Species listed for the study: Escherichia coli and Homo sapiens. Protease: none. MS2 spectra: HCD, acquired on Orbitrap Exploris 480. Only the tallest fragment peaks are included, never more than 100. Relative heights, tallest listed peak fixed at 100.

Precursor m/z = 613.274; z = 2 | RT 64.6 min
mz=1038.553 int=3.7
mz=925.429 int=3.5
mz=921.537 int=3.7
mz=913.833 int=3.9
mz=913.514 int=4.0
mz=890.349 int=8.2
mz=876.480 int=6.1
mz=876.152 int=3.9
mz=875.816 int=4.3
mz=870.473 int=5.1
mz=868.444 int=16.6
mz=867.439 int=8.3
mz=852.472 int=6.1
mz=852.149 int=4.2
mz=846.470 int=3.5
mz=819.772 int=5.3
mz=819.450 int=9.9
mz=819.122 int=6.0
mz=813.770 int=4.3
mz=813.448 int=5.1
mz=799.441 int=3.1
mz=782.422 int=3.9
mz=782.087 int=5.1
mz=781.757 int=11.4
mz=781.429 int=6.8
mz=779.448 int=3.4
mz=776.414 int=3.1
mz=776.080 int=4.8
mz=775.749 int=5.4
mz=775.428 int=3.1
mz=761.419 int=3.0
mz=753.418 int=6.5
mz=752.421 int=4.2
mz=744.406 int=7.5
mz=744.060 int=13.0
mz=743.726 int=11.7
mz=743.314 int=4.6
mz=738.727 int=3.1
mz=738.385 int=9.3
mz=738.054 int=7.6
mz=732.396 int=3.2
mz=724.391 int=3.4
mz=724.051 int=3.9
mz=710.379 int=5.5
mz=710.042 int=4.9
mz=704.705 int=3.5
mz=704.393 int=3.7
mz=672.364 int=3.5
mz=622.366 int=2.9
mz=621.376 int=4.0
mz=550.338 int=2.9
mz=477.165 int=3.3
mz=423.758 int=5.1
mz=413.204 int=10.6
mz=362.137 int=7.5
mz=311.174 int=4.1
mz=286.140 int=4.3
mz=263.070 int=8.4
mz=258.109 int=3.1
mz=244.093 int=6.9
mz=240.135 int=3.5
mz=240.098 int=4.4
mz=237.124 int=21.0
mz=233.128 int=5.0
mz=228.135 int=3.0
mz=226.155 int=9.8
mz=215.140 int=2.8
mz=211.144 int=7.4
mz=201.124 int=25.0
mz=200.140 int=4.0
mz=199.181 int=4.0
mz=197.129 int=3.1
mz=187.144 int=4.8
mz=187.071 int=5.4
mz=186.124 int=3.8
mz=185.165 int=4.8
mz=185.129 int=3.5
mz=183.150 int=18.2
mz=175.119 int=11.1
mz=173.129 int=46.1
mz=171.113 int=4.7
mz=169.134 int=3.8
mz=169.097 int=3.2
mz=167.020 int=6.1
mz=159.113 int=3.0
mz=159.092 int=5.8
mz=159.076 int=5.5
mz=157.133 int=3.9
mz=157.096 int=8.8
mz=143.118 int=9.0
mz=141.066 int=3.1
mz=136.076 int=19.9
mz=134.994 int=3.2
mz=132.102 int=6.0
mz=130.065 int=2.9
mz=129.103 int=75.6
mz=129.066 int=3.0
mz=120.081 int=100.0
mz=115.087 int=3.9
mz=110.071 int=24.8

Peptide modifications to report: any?
Yes. On the peptide: oxidation on M8.

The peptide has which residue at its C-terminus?
It is alanine (A).

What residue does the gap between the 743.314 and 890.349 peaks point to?
The two peaks differ by 147.035; this matches methionine (M) with oxidation, residue mass 147.035.

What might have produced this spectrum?
GVEQDVDM[Oxidation]VFA [98%]

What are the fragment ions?
ion	m/z
imm F	120.08
a_2	129.10
y_2	237.12
b_2	157.10
b_8	890.35
internal VDM[Oxidation]	362.14
b_7	743.31
b_3	286.14
internal DVDM[Oxidation]	477.17

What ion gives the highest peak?
Identity of m/z 120.081: imm F - the immonium ion of phenylalanine.